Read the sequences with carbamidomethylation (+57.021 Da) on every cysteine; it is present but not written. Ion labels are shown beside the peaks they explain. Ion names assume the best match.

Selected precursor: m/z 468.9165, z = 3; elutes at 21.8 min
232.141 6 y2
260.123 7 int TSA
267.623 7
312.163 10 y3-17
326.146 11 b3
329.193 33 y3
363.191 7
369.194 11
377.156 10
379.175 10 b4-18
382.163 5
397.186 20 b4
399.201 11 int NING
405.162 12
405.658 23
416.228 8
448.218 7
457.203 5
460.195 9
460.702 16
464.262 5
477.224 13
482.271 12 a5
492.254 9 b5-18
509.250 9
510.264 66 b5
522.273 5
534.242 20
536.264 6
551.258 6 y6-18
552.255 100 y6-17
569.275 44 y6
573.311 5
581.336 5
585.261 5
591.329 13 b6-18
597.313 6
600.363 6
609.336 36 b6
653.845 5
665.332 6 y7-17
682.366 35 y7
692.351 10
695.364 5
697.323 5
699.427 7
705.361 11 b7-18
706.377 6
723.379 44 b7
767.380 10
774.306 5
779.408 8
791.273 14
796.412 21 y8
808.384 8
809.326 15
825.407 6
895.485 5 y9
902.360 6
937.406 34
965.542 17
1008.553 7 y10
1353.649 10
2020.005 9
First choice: HTSALVNINGS[Dehydrated]PGR
Confidence: long shot
Other contenders: none close

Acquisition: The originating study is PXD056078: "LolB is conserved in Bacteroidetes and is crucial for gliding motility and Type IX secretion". The sample under study is from Flavobacterium johnsoniae. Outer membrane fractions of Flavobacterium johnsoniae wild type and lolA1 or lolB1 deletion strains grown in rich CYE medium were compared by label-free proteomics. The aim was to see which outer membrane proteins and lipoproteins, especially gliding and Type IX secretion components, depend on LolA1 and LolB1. The protease here was trypsin. Measured on timsTOF Pro.